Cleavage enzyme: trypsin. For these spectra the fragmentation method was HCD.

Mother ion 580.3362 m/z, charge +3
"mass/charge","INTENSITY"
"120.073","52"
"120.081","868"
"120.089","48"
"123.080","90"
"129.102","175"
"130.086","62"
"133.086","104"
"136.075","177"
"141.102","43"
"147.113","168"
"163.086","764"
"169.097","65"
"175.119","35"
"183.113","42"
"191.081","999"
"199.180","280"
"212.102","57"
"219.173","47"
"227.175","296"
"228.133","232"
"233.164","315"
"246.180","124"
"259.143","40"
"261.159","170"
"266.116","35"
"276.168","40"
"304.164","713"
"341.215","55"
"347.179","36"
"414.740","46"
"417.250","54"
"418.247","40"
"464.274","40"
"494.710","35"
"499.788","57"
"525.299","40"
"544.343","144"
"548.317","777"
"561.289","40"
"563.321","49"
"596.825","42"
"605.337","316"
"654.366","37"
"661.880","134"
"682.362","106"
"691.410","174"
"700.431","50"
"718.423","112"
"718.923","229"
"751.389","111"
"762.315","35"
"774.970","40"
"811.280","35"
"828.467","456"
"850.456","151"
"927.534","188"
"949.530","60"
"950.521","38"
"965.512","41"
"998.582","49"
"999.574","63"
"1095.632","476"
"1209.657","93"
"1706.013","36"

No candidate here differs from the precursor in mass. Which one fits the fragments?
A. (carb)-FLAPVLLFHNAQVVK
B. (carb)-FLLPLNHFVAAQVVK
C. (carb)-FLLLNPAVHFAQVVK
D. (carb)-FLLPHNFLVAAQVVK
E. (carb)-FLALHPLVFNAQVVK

(carb)-FLLLNPAVHFAQVVK, candidate C. b and y ions matched to peaks: 7 for A, 11 for B, 20 for C, 9 for D and 8 for E.

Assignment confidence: 99%
Fragment assignments: 147.11 y1; 246.18 y2; 544.34 y5; 691.41 y6; 828.47 y7; 414.74 y7++; 927.53 y8; 464.27 y8++; 998.58 y9; 499.79 y9++; 1095.63 y10; 548.32 y10++; 1209.66 y11; 605.34 y11++; 661.88 y12++; 718.42 y13++; 774.97 y14++; 191.08 b1; 304.16 b2; 417.25 b3; 129.10 y1-H2O; 130.09 y1-NH3; 596.83 y11-NH3++; 163.09 a1; 276.17 a2; 141.10 internal PA-CO; 169.10 internal PA; 199.18 internal LL-CO; 212.10 internal NP; 227.18 internal LL; 228.13 internal LN; 341.22 internal LLN; 120.08 immonium F